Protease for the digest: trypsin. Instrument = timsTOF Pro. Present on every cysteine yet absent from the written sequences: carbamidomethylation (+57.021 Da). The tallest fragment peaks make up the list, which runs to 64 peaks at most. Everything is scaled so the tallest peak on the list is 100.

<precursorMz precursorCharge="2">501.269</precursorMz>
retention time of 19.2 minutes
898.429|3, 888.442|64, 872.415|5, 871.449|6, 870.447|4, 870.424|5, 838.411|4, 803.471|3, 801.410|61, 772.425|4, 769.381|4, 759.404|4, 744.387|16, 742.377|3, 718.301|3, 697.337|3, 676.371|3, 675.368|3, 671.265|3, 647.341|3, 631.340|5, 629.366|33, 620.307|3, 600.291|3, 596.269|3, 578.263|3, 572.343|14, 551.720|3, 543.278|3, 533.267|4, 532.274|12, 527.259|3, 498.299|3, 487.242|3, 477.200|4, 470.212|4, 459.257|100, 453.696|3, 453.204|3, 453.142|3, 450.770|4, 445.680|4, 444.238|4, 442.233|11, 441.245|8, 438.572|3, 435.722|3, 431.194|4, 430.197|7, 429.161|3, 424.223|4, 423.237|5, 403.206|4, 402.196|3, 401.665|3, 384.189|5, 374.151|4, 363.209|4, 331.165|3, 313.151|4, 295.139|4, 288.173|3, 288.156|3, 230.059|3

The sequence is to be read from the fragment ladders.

The neutral mass calculated from the precursor m/z 501.269 and charge 2+ is 1000.523 Da.

y series, C-terminal residue first, counted from water plus a proton (19.018):
y? 459.257: +440.239 = an unresolved gap
y? 572.343: +113.086 = L/I
y? 629.366: +57.023 = G
y? 744.387: +115.021 = D
y? 801.410: +57.023 = G
y? 888.442: +87.032 = S
Last y -> MH+ (whole peptide): 113.09 = L/I

The b series is read from the N-terminus and starts from a proton (1.007):
b? 430.197: +429.190 = an unresolved gap
b? 543.278: +113.081 = L/I
From the last b ion to the whole peptide (MH+, less water): 440.24 = an unresolved gap

From these steps alone: LSGDGL<gap 440.239>. Any L could be I.

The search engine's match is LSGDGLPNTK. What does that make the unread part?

- PNTK: calculated 440.238, observed 440.239
The peptide's calculated mass is 1000.519 Da.

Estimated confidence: 99%
Peak labels:
int. PNT-H2O 295.139
int. PNT 313.151
a5+ 402.196
b5+ 430.197
y9-H2O++ 435.722
y4-H2O+ 441.245
y4-NH3+ 442.233
y4+ 459.257
b6+ 543.278
y5+ 572.343
y6+ 629.366
y7+ 744.387
y8+ 801.410
b9-NH3+ 838.411
y9-H2O+ 870.424
y9+ 888.442